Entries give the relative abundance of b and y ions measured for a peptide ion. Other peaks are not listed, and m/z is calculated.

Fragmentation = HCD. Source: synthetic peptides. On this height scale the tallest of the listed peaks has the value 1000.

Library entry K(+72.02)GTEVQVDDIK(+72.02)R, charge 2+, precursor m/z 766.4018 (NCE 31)
```
945.5000 (1000) = y7
718.3730 (593) = y5
1044.5684 (590) = y8
817.4414 (572) = y6
359.1925 (563) = b3
258.1448 (472) = b2
175.1190 (352) = y1
488.3191 (298) = y3
488.2351 (292) = b4
603.3461 (280) = y4
1173.6110 (270) = y9
1331.6802 (244) = y11
1274.6587 (221) = y10
375.2350 (197) = y2
587.3035 (131) = b5
587.3091 (131) = y9++
929.4575 (90) = b8
715.3621 (70) = b6
814.4305 (35) = b7
1157.5685 (15) = b10
1044.4844 (14) = b9
679.3459 (13) = b11++
465.2324 (10) = b8++
522.7878 (7) = y8++
473.2536 (6) = y7++
358.1847 (6) = b6++
1357.6846 (6) = b11
666.3437 (1) = y11++
```

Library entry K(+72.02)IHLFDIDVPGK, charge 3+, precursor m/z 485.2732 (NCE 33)
```
301.1870 (1000) = y3
451.2664 (382) = b3
826.4457 (380) = b6
564.3504 (177) = b4
204.1343 (170) = y2
515.2824 (153) = y5
413.7265 (139) = b6++
400.2554 (129) = y4
1054.5568 (124) = b8
147.1128 (105) = y1
711.4188 (81) = b5
628.3665 (43) = y6
743.3934 (37) = y7
939.5298 (27) = b7
314.2074 (17) = b2
890.4618 (12) = y8
151.0972 (12) = y3++
226.1368 (10) = b3++
258.1448 (8) = y5++
527.7820 (8) = b8++
570.8060 (7) = y10++
1003.5459 (6) = y9
356.2130 (6) = b5++
```

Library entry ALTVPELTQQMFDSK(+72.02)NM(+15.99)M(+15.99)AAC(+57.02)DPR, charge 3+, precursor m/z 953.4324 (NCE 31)
```
272.1717 (1000) = y2
953.5302 (580) = b9
286.1761 (252) = b3
175.1190 (204) = y1
185.1284 (108) = b2
385.2445 (54) = b4
825.4716 (22) = b8
387.1987 (20) = y3
1011.9792 (19) = b17++
1297.5333 (14) = y10
724.4240 (13) = b7
1236.5493 (12) = b21++
938.4615 (11) = b16++
482.2973 (10) = b5
1561.7567 (10) = b14
836.3389 (7) = y7
881.4400 (7) = b15++
1081.5887 (6) = b10
1359.6978 (4) = b12
1384.5654 (2) = y11
```

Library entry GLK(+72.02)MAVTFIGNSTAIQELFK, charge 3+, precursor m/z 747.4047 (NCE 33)
```
371.2289 (1000) = b3
1207.6317 (830) = y11
777.4505 (606) = y6
848.4876 (603) = y7
664.3665 (536) = y5
949.5353 (505) = y8
294.1812 (347) = y2
147.1128 (314) = y1
573.3065 (281) = b5
536.3079 (269) = y4
1036.5674 (264) = y9
672.3749 (260) = b6
407.2653 (252) = y3
502.2694 (249) = b4
1150.6102 (243) = y10
773.4226 (223) = b7
171.1128 (203) = b2
920.4910 (158) = b8
1320.7158 (94) = y12
732.3818 (84) = b14++
1833.9415 (50) = b17
389.2289 (44) = y6++
```

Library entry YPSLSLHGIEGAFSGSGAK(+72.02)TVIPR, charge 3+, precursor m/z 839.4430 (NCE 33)
```
1057.6000 (1000) = y10
272.1717 (936) = y2
1144.6321 (827) = y11
585.3719 (806) = y5
913.5466 (652) = y8
785.4880 (531) = y6
1225.6212 (416) = b12
385.2558 (367) = y3
1000.5786 (343) = y9
484.3242 (314) = y4
856.5251 (274) = y7
1291.7004 (271) = y12
577.7957 (251) = b11++
968.5200 (171) = b9
175.1190 (165) = y1
1372.6896 (155) = b13
855.4359 (129) = b8
613.3142 (127) = b12++
261.1234 (123) = b2
428.2216 (111) = b8++
798.4145 (111) = b7
1154.5841 (109) = b11
1419.7590 (103) = y14
549.2849 (81) = b10++
529.3036 (75) = y10++
393.2476 (75) = y6++
1548.8016 (68) = y15
1128.6028 (63) = y22++
1731.8336 (58) = b18
1459.7216 (52) = b14
348.1554 (51) = b3
1718.9072 (46) = y17
484.7636 (39) = b9++
1362.7375 (38) = y13
928.4867 (33) = y18++
1603.7751 (32) = b16
1516.7430 (30) = b15
428.7662 (25) = y7++
1177.1292 (25) = y23++
661.3555 (25) = b6
457.2769 (23) = y8++
461.2395 (23) = b4
730.3644 (22) = b14++
548.2715 (22) = b5
686.8484 (21) = b13++
399.7109 (19) = b7++
802.3912 (16) = b16++
1085.0868 (16) = y21++
500.7929 (15) = y9++
758.8752 (14) = b15++
1028.5447 (14) = y20++
1660.7965 (12) = b17
572.8196 (9) = y11++
866.4205 (9) = b18++
```